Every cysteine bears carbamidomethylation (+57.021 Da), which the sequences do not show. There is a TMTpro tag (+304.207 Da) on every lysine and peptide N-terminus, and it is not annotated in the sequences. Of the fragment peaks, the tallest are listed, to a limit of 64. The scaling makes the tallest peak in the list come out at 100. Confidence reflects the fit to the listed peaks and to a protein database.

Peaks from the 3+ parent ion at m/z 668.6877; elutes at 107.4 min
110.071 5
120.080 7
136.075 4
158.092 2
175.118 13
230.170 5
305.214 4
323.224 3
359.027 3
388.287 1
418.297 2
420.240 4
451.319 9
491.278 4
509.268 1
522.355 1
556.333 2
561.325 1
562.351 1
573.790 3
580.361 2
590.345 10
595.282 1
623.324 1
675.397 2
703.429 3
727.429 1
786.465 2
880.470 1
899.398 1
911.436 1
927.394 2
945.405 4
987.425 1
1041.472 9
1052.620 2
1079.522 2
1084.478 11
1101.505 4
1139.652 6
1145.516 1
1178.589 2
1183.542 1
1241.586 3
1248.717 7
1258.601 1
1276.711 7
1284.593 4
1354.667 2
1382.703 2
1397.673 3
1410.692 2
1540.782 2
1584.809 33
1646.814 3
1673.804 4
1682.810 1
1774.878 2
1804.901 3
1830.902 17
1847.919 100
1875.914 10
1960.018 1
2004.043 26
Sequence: no reliable match
Measured neutral mass: 2003.041 Da

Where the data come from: Organism(s): Mus musculus. Recorded for this sample: material: chondrocytes; extract: total protein (unenriched); fraction: 09. For digestion, trypsin was used. The measurements were made on Orbitrap Fusion Lumos.